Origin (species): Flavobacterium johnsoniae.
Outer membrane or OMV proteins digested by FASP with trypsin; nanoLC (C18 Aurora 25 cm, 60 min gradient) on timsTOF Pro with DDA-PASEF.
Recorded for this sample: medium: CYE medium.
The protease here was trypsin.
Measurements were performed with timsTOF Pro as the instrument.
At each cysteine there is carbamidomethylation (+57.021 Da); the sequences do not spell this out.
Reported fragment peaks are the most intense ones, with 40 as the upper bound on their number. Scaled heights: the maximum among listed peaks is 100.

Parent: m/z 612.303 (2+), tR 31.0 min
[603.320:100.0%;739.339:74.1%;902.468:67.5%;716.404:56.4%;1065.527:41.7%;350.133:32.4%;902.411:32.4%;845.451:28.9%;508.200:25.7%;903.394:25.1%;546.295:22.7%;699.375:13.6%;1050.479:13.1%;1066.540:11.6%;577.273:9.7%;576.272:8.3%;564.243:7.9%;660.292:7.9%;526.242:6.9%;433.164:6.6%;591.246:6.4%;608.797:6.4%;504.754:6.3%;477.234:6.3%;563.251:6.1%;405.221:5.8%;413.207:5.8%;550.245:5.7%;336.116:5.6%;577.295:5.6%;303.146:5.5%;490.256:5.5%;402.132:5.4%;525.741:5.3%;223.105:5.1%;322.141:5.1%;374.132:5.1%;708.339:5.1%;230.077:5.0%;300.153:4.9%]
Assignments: 546.30 [y5+] | 603.32 [y6+ +G] | 716.40 [y7+ +L] | 845.45 [y8+ +E] | 902.47 [y9+ +G] | 1065.53 [y10+ +Y] | 322.14 [b3+ +ASY] | 508.20 [b5+ +GE] | 699.38 [y7-NH3+] | 660.29 [b7-H2O+] | 300.15 [GEL internal] | 350.13 [YGE internal] | 1066.54 [y10+ isotope]
Candidate: ASYGELGSGNIR, 0.99
Modified residues: none | Calculated mass: 1222.5942 Da | Intensity explained: 59% | Cleavages seen: 6 of 11 | Source protein: SusC-like TonB-dependent receptor (Fjoh_2020, A5FIC3) | Species: Flavobacterium johnsoniae | Observed mass: 1222.591 Da | Order taken from the database: A1-S2, S8-R12